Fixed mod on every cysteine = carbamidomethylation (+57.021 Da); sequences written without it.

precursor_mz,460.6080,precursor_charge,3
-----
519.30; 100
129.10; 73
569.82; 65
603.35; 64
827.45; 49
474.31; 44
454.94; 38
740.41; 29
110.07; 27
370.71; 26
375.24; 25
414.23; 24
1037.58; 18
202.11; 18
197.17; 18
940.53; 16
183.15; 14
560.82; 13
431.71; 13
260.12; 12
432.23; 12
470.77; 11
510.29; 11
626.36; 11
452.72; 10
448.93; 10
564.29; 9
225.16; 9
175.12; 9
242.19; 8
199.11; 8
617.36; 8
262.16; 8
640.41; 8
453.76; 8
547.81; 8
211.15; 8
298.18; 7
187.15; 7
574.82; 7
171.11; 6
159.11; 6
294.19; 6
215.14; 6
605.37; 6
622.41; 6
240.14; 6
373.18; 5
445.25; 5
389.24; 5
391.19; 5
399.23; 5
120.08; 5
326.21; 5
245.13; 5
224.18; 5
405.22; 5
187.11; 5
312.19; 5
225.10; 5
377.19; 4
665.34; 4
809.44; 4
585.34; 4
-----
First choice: KLTPLSHEVISR (confidence 99%)
Theoretical neutral mass: 1378.7932 Da | Mass error: +6.5 ppm | Explained intensity: 75% | Backbone bonds with an ion: 11 of 11 | Order not fixed by the main ion series: none
Fragment ions: immonium H (110.07), int TP-CO (171.11), y1 (175.12), int PL-CO (183.15), int LT-CO (187.15), int TP (199.11), int PL (211.15), int LT (215.14), b2-H2O (224.18), int SH (225.10), b2-NH3 (225.16), b2 (242.19), y2-NH3 (245.13), y2 (262.16), int PLS (298.18), b6-NH3²⁺ (312.19), b3-NH3 (326.21), y6²⁺ (370.71), y3 (375.24), b7²⁺ (389.24), int TPLS (399.23), y7-H2O²⁺ (405.22), y7²⁺ (414.23), b8-NH3²⁺ (445.25), b8²⁺ (453.76), precursor-NH3³⁺ (454.94), y8²⁺ (470.77), y4 (474.31), y9-H2O²⁺ (510.29), y9²⁺ (519.30), y10-H2O²⁺ (560.82), y10²⁺ (569.82), y5-H2O (585.34), y5 (603.35), y11-H2O²⁺ (617.36), y11²⁺ (626.36), b6 (640.41), y6 (740.41), y7-H2O (809.44), y7 (827.45), y8 (940.53), y9 (1037.58)

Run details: organism=Homo sapiens. Fragmentation was done with HCD.